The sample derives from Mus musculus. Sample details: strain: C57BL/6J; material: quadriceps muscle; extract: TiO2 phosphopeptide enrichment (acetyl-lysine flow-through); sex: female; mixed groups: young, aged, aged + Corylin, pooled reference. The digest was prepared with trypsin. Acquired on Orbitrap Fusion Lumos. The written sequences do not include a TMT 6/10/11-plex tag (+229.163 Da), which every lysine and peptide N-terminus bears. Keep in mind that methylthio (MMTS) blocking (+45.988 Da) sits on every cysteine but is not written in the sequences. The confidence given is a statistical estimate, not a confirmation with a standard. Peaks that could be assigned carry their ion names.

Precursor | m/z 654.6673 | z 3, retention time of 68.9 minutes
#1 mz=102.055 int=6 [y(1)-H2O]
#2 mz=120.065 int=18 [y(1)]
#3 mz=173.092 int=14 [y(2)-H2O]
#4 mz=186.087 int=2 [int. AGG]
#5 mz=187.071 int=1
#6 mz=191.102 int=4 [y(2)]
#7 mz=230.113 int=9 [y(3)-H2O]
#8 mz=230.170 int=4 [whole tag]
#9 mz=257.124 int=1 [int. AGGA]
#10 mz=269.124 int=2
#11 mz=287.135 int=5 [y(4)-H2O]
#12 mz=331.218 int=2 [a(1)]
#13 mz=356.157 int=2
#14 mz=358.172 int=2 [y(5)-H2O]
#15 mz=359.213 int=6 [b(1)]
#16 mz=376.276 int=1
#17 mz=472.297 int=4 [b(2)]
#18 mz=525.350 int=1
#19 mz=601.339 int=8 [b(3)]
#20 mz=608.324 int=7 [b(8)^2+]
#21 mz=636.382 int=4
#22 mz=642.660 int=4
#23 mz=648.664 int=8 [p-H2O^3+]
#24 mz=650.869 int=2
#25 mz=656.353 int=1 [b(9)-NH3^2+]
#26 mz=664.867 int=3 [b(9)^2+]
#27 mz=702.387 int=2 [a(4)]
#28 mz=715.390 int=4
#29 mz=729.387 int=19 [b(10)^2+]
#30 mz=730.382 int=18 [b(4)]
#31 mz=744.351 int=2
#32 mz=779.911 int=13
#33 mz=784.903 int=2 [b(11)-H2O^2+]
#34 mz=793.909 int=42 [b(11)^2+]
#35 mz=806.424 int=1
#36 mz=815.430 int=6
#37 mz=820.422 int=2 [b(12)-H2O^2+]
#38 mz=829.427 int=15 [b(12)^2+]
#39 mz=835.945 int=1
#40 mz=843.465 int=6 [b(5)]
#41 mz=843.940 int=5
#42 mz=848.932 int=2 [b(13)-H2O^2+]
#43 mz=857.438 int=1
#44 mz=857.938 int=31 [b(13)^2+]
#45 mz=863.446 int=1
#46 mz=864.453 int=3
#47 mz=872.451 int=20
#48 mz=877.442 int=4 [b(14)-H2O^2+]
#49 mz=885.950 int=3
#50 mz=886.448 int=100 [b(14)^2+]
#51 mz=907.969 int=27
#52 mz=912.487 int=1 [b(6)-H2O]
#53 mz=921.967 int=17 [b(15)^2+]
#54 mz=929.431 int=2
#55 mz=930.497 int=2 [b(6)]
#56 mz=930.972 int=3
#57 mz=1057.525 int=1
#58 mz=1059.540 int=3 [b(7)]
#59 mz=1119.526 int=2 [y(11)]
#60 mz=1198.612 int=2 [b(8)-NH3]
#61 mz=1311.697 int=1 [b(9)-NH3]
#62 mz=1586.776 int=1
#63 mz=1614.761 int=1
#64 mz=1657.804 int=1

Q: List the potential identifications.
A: ELEEISERLEEAGGAT
Match confidence: firm, 99%